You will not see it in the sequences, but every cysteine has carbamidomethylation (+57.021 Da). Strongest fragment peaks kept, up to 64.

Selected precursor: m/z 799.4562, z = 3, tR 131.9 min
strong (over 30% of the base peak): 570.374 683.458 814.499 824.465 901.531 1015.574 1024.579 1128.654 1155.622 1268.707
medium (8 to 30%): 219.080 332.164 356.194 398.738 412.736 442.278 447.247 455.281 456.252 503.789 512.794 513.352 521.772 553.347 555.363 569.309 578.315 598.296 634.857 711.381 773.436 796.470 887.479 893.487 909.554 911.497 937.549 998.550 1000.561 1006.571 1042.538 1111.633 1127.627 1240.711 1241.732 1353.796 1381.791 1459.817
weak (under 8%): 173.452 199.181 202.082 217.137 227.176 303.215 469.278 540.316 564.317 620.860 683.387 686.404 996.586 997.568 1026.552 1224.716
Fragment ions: 199.181 LL-CO internal, 202.082 NS internal, 219.080 SM internal, 227.176 LL internal, 303.215 y2, 332.164 LSM internal, 356.194 b6++, 412.736 b7++, 469.278 b8++, 503.789 b9-H2O++, 512.794 b9++, 513.352 y4, 553.347 y5-NH3, 569.309 b10-H2O++, 570.374 y5, 578.315 b10++, 598.296 PSREQ internal, 634.857 b11++, 683.387 a6, 683.458 y6, 711.381 b6, 796.470 a7, 814.499 y7, 824.465 b7, 901.531 y8, 909.554 a8, 937.549 b8, 996.586 a9, 997.568 y9-H2O, 998.550 y9-NH3, 1006.571 b9-H2O, 1015.574 y9, 1024.579 b9, 1111.633 y10-NH3, 1127.627 a10, 1128.654 y10, 1155.622 b10, 1224.716 y11-NH3, 1240.711 a11, 1241.732 y11, 1268.707 b11, 1353.796 a12, 1381.791 b12, 1459.817 y13
Best match: LPSREQLLSMLLNSMLGPIRK, 0.99
PTMs: none
Chemical formula: C105H186N30O29S2
Cleavages seen: 13 of 20
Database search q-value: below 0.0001
Observed mass: 2395.347 Da

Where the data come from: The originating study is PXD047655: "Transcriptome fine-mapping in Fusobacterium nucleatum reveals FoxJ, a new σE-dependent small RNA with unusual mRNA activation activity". Sample organism: Fusobacterium nucleatum subsp. nucleatum ATCC 23726. Experimental condition: strain: ATCC 23726; material: cells; genome: NZ_CP028109.1. Protease used: trypsin. Fragmentation was carried out by HCD, with Orbitrap Fusion as the instrument.